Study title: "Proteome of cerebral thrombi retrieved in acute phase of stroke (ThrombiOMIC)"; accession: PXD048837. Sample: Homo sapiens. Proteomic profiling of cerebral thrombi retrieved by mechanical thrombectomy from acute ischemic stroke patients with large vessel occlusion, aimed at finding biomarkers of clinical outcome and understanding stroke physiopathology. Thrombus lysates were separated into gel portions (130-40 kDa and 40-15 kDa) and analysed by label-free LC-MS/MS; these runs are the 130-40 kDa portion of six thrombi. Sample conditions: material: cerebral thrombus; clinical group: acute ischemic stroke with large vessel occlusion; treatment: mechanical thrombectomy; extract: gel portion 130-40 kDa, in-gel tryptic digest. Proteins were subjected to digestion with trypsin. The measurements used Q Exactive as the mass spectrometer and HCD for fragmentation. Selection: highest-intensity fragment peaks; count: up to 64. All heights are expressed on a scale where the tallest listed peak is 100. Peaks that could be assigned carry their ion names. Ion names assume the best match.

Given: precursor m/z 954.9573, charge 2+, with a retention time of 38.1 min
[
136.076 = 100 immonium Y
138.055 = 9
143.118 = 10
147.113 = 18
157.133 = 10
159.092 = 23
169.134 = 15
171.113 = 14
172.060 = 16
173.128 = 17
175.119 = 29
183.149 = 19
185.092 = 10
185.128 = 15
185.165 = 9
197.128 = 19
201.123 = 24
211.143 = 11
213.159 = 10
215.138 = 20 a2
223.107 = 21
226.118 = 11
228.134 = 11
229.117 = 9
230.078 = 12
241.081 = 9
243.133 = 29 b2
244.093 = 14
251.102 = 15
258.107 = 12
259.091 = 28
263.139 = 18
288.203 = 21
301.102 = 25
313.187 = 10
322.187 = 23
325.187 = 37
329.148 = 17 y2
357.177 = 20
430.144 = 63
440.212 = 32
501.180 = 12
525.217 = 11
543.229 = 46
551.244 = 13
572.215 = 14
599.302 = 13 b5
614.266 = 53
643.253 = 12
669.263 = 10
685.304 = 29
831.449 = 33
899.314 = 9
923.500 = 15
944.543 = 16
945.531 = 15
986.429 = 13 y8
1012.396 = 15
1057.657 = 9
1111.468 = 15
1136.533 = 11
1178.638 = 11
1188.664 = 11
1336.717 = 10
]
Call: ELLENPVQPINDMSYF
ID confidence: uncertain, 55%